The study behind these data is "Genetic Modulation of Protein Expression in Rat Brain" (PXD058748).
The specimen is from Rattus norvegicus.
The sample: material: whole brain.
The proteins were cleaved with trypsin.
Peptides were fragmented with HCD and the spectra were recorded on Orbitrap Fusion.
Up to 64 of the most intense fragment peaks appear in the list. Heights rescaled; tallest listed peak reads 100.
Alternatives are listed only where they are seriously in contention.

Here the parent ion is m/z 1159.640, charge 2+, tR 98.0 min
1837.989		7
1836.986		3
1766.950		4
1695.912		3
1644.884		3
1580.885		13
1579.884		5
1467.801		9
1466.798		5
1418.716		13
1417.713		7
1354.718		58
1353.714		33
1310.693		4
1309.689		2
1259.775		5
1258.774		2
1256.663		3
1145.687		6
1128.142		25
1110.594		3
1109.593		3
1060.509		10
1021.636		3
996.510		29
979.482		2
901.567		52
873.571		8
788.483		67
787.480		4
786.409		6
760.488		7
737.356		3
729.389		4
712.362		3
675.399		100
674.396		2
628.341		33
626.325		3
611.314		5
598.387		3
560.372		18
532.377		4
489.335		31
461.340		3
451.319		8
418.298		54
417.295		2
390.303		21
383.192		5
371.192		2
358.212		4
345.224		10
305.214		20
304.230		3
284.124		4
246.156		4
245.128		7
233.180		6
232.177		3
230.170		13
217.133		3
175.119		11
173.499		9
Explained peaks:
y1: 175.119
PF-CO internal: 217.133
PF internal: 245.128
y2: 246.156
PGE internal: 284.124
cleaved tag: 305.214
y3: 345.224
LPF internal: 358.212
AADL internal: 371.192
PGEV internal: 383.192
a1: 390.303
b1: 418.298
a2: 461.340
b2: 489.335
a3: 532.377
b3: 560.372
y6-NH3: 611.314
y6: 628.341
b4: 675.399
y7-NH3: 712.362
y7: 729.389
a5: 760.488
b5: 788.483
a6: 873.571
b6: 901.567
y10-CH4SO: 996.510
y10: 1060.509
y11-CH4SO: 1109.593
y11-CH4SO isotope: 1110.594
b8: 1145.687
y12-CH4SO: 1256.663
b9: 1258.774
y13-CH4SO: 1353.714
y13: 1417.713
y14-CH4SO: 1466.798
y15-CH4SO: 1579.884
y18-CH4SO: 1836.986
Top hit: (tmtpro)-LAADLLPFIPSM(ox)TPGEVAR
Assignment confidence: very strong, 99%
Modified residues: a TMTpro tag on the N-terminus and oxidation on M12; Chemical formula: C99[13C]7H173N23[15N]2O30S; Calculated mass: 2317.2676 Da; Explained intensity: 73%; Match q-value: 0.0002; From protein: FAST kinase domain-containing protein 4 (Tbrg4, Q5M9G9); Residues: 314-332; Precursor neutral mass: 2317.265 Da; Residues the ladder does not order: P7-F8, P10-M12, P14-E16